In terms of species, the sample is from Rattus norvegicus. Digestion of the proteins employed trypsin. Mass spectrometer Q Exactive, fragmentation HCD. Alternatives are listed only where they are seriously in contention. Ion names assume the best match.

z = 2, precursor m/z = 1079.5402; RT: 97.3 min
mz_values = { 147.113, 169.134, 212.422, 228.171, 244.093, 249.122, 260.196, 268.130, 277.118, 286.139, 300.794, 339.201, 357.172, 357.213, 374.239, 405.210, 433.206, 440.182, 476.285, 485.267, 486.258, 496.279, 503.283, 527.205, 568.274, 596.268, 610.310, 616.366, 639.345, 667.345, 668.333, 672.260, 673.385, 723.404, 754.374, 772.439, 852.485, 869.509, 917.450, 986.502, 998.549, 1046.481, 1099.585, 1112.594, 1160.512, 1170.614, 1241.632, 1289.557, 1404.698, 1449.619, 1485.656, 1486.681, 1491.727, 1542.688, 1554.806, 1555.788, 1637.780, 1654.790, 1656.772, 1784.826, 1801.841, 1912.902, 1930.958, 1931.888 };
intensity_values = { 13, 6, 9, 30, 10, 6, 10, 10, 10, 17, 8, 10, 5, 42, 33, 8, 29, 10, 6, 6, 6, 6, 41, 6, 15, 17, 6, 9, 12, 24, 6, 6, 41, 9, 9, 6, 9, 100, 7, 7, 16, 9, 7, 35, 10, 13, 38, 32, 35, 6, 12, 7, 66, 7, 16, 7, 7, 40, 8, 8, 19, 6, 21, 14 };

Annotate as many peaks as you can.
* 147.113 = y1+ +K
* 260.196 = y2+ +L
* 374.239 = y3+ +N
* 503.283 = y4+ +E
* 616.366 = y5+ +I
* 673.385 = y6+ +G
* 869.509 = y8+ +PV
* 998.549 = y9+ +E
* 1112.594 = y10+ +N
* 1241.632 = y11+ +E
* 1404.698 = y12+ +Y
* 1491.727 = y13+ +S
* 1654.790 = y14+ +Y
* 1801.841 = y15+ +F
* 228.171 = b2+ +VK
* 357.213 = b3+ +E
* 667.345 = b5+ +FY
* 754.374 = b6+ +S
* 917.450 = b7+ +Y
* 1046.481 = b8+ +E
* 1160.512 = b9+ +N
* 1289.557 = b10+ +E
* 1784.826 = b15+
* 485.267 = y4-H2O+
* 486.258 = y4-NH3+
* 852.485 = y8-NH3+
* 1912.902 = y16-H2O+
* 339.201 = b3-H2O+
* 1637.780 = b14-H2O+
* 639.345 = a5+
* 244.093 = int(EN)
* 249.122 = int(EF-CO)
* 277.118 = int(EF)
* 405.210 = int(KEF)
* 440.182 = int(EFY)
* 496.279 = int(PVGIE)
* 568.274 = int(KEFY)

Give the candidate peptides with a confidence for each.
VKEFYSYENEPVGIENLK (very strong, 99%)

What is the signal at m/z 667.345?
The signal at m/z 667.345 corresponds to b5+, namely the first 5 residues (VKEFY), charge 1+.

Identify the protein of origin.
Microsomal triglyceride transfer protein large subunit (Mttp, D4A1W8), residues 132 to 149.